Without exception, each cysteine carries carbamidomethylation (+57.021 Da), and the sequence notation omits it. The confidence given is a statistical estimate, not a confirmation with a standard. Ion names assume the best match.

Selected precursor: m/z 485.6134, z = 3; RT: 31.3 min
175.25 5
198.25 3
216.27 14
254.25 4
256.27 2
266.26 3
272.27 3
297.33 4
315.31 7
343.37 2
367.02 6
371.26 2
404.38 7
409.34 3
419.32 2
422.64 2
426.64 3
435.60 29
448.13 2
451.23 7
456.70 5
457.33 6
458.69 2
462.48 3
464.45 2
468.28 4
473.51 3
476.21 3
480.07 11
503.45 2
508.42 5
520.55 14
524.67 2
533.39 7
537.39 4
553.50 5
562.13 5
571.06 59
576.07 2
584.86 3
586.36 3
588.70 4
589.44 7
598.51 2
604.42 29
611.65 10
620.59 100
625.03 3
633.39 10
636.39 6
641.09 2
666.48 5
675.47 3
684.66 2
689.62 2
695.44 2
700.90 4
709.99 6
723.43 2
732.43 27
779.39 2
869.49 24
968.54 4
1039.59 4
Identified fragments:
- y1 +R, 175.25
- y3 +IM, 419.32
- y4 +N, 533.39
- y5 +A, 604.42
- y6 +K, 732.43
- y7 +H, 869.49
- y7^2+, 435.60
- y8 +V, 968.54
- y9 +A, 1039.59
- y9^2+, 520.55
- y10^2+ +T, 571.06
- y11^2+ +V, 620.59
- y12^2+ +K, 684.66
- b2 +SK, 216.27
- b3 +V, 315.31
- b7, 723.43
- b12^2+, 641.09
- y11-H2O^2+, 611.65
- b2-H2O, 198.25
- precursor-H2O^3+, 480.07
Candidate sequences:
#1 SKVTAVHKANIMR [0.99]
Modifications: none
Chemical formula: C62H111N21O17S
Monoisotopic mass: 1453.8188 Da
Precursor mass error: -0.3 ppm
Backbone bonds with an ion: 11 of 12
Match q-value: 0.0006
Protein match: Isocitrate dehydrogenase [NAD] subunit, mitochondrial (IDH3A, A0A6J0T351)

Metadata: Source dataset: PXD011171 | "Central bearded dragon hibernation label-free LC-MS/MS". Sample origin: Pogona vitticeps. Protein cleavage by trypsin. These spectra were measured on Orbitrap Fusion Lumos. Fragments were measured at unit resolution, so match them within 0.5 m/z.